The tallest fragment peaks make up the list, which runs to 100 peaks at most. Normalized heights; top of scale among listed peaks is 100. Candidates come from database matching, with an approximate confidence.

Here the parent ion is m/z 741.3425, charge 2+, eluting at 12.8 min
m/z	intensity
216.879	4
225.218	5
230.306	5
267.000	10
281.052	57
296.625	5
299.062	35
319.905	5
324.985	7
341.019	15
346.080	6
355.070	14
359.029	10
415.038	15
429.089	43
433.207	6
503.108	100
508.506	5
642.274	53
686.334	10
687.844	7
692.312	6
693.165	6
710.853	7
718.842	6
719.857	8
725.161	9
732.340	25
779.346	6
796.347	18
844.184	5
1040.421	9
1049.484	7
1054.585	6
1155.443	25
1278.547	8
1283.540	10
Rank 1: VVKDEDSEFNDGK
Match confidence: 99%
Not ruled out: none in contention
Formula: C62H96N16O26
Calculated monoisotopic mass: 1480.6682 Da
Error: +1.5 ppm
Intensity explained: 30%
Cleavages seen: 6 of 12
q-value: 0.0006
Interpreted peaks: y4 (433.207) | y11^2+ (642.274) | b6 (686.334) | p-18^2+ (732.340) | y7 (796.347) | y9 (1040.421) | b9 (1049.484) | y10 (1155.443) | b11 (1278.547) | y11 (1283.540)

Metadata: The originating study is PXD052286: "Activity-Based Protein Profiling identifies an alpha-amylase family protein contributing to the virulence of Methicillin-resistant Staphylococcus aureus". Organism(s): Staphylococcus aureus. The peptides result from digestion with trypsin. Instrument: LTQ Orbitrap, CID.